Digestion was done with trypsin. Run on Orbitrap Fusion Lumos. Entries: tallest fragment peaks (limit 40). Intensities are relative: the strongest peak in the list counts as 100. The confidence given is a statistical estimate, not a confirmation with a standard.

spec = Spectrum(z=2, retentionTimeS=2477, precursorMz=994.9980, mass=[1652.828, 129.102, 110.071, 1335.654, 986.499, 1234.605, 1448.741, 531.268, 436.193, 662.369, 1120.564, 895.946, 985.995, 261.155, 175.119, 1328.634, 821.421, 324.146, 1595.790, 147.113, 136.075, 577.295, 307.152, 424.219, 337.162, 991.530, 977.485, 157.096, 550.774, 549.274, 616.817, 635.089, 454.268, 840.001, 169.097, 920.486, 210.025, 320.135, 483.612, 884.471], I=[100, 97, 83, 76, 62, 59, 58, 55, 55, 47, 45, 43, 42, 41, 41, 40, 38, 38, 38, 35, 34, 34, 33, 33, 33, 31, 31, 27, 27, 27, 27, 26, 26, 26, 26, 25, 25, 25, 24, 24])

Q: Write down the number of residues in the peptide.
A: It contains 18 residues.

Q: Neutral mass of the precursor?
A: It comes to 1987.981 Da, via (m/z − 1.00728) × 2.

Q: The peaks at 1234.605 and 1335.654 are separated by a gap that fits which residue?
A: The match is threonine (T): gap 101.049, residue mass 101.048.

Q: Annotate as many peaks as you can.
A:
y_1 +R: 175.119
y_5: 577.295
y_7 +MI: 821.421
y_8 +V: 920.486
y_9 +A: 991.530
y_10 +E: 1120.564
y_11 +N: 1234.605
y_12 +T: 1335.654
y_13 +L: 1448.741
y_15 +GF: 1652.828
b_3 +QAH: 337.162
b_3-NH3: 320.135
parent-H2O²⁺: 985.995
imm. H: 110.071
parent-H2O²⁺ iso1: 986.499

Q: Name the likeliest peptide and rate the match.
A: QAHGFLTNEAVMIATETR
Reliability: 99%
Alternatives: n/a

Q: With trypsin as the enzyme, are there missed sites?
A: No missed cleavages.